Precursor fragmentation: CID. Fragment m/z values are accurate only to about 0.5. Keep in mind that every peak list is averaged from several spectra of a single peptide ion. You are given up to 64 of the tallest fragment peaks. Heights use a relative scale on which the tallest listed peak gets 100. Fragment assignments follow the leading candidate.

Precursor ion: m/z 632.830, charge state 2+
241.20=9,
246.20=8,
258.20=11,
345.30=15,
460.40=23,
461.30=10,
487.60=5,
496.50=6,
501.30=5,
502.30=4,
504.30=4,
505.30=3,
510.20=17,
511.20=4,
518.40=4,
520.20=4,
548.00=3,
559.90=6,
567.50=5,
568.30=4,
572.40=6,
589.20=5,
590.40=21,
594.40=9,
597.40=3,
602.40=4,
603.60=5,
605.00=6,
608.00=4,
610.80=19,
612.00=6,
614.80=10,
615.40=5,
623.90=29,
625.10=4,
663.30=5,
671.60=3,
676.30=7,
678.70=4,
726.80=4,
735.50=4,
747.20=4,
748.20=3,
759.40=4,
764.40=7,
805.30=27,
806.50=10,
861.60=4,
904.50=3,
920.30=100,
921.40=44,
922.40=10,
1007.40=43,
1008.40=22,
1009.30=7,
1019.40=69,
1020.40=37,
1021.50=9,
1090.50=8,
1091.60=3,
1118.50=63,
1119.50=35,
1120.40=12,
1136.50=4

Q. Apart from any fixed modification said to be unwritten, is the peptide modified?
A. No, none.

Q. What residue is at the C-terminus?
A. Residue: lysine (K).

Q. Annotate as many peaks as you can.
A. 241.20 b(2)-NH3; 246.20 y(2); 258.20 b(2); 345.30 y(3); 460.40 y(4); 504.30 y(9)++; 510.20 b(9)++; 518.40 b(4); 589.20 y(5); 623.90 prec-H2O++; 676.30 b(6); 747.20 y(7); 805.30 b(7); 920.30 b(8); 921.40 b(8) isotope; 1007.40 y(9); 1008.40 y(9) isotope; 1019.40 b(9); 1020.40 b(9) isotope; 1090.50 a(10); 1118.50 b(10); 1119.50 b(10) isotope

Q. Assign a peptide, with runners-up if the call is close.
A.
  TRPYSAEDVVK: high, 99%

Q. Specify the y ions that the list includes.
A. y2, y3, y4, y5, y7 and y9.

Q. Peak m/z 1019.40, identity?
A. Ion: b(9). m/z: 1019.40. Corresponds to the first 9 residues (TRPYSAEDV), charge 1+.